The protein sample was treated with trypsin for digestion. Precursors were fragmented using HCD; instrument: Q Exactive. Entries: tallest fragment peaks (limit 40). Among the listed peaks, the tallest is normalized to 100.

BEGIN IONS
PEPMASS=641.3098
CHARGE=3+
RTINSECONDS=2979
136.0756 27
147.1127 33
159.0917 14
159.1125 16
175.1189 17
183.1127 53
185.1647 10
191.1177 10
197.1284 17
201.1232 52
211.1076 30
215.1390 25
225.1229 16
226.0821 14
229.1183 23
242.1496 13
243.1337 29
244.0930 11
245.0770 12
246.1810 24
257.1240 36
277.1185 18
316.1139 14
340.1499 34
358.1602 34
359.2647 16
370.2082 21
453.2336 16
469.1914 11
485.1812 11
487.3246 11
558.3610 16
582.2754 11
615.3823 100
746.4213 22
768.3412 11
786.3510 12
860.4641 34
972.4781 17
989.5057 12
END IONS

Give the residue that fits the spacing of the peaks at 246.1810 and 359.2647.
Here the gap is 113.0837, a match for leucine or isoleucine (L/I) with its residue mass of 113.0841.

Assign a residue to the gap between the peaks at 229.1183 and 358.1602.
Spacing 129.0419 -> glutamate (E), residue mass 129.0426.

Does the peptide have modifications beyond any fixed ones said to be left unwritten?
None.

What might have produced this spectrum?
1. DIELEDAFENMGAQIVK: 90%

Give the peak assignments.
y_1 147.1127, a_2 201.1232, b_2-H2O 211.1076, int. IE-CO 215.1390, int. IE-H2O 225.1229, int. EN-H2O 226.0821, b_2 229.1183, int. QI 242.1496, int. IE 243.1337, int. EN 244.0930, int. ED 245.0770, y_2 246.1810, int. GAQ 257.1240, int. FE 277.1185, int. EDA 316.1139, b_3-H2O 340.1499, b_3 358.1602, y_3 359.2647, int. GAQI 370.2082, b_4-H2O 453.2336, y_4 487.3246, y_5 558.3610, b_5-H2O 582.2754, y_6 615.3823, y_7 746.4213, b_7-H2O 768.3412, b_7 786.3510, y_8 860.4641, y_9-NH3 972.4781, y_9 989.5057

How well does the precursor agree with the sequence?
From the calculated m/z, 641.3119, an error of -3.3 ppm follows.

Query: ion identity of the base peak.
The peak at m/z 615.3823 comes from y_6, that is, the last 6 residues (GAQIVK), charge 1+.

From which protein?
Chaperonin GroEL (groL, A0A173X2A9, Coprococcus eutactus), residues 58 to 74.

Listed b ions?
b2, b3 and b7.